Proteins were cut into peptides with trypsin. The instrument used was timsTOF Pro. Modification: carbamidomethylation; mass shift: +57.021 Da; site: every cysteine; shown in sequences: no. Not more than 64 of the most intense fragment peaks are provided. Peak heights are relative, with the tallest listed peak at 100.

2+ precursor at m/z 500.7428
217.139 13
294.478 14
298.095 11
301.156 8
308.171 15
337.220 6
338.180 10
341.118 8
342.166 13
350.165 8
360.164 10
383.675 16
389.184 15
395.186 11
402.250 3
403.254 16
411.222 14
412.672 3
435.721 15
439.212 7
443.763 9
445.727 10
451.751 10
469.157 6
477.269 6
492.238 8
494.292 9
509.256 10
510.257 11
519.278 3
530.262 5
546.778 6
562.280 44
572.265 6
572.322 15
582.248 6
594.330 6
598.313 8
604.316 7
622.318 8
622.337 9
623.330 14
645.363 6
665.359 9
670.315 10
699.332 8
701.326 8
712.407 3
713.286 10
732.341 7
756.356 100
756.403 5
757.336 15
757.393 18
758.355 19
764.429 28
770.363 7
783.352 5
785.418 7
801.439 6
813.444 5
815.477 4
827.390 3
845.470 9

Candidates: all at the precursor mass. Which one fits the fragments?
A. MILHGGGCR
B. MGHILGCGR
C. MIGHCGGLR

The peptide is MIGHCGGLR (C). How many b and y ions match? 1 for A, 3 for B and 7 for C.

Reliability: 98%
Matched peaks: 402.250 is y4, 562.280 is y5 +C, 699.332 is y6 +H, 350.165 is y6++, 756.356 is y7 +G, 439.212 is b4, 713.286 is b7 +CGG, 217.139 is a2, 492.238 is precursor-NH3++, 308.171 is int(IGH)